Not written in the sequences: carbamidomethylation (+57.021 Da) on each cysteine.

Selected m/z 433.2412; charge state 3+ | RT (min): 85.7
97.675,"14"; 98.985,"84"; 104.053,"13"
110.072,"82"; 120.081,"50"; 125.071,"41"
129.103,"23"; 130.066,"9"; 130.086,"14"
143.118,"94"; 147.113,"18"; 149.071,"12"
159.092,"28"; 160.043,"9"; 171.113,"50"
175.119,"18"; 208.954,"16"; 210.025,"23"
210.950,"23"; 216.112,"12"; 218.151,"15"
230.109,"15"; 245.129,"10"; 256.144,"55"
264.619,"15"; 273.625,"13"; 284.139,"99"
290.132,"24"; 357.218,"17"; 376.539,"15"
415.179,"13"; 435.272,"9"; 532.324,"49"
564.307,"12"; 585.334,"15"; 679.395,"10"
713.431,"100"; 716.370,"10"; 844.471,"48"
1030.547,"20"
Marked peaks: {"y1": 147.113, "y2": 218.151, "y6": 713.431, "y6++": 357.218, "y7": 844.471, "y8": 1030.547, "y9++": 564.307, "y9+++": 376.539, "b2": 171.113, "y1-H2O": 129.103, "y1-NH3": 130.086, "a2": 143.118, "internal PWM": 415.179, "M immonium": 104.053, "W immonium": 159.092}
First choice: VAPWMPLREAK, probability 99%
Precursor mass error: +0.4 ppm; Matched intensity: 40%; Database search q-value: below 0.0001; Protein's organism: Leishmania tarentolae

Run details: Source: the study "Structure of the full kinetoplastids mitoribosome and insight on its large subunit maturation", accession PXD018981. Organisms in this study: Leishmania tarentolae and Trypanosoma cruzi cruzi. The proteins had been digested by trypsin. The instrument was Q Exactive, and the fragmentation method was HCD.